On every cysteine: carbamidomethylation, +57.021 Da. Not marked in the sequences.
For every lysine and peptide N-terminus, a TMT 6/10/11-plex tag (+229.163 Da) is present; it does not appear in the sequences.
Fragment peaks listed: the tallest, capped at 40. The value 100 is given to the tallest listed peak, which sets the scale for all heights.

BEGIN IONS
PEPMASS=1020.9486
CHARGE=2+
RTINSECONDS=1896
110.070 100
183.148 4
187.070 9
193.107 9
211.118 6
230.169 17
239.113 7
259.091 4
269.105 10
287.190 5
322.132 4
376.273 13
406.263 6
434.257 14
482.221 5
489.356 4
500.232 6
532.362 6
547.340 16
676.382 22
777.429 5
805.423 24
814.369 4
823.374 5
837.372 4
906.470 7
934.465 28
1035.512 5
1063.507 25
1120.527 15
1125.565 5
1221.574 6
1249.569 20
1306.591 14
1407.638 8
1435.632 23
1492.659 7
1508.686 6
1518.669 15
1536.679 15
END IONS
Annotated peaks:
ion	m/z
immonium H	110.070
int. EG	187.070
int. TH-CO	211.118
tag ion	230.169
int. TH	239.113
int. EE	259.091
int. HM	269.105
b1	287.190
a2	406.263
b2	434.257
b3	547.340
b4	676.382
a5	777.429
b5	805.423
b13 2+	837.372
a6	906.470
b6	934.465
a7	1035.512
b7	1063.507
b8	1120.527
a9	1221.574
b9	1249.569
b10	1306.591
a11	1407.638
b11	1435.632
a12	1508.686
b12-H2O	1518.669
b12	1536.679
Top candidate: GFIEEEEGEGETHMAF
P(correct): 0.99
Competing matches: nothing close
Modifications: only the fixed ones
Chemical formula: C86[13C]4H130N19[15N]O32S
Monoisotopic mass: 2039.8985 Da
Share of listed intensity explained: 86%
Bond coverage: 13 of 15
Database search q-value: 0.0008
Cleavage: one end was not made by the enzyme

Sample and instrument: They suggest casein labelled with tandem mass tags (TMT) and measured in four runs, possibly as a method or standard test. The proteins were cleaved with trypsin. Precursor fragmentation: HCD.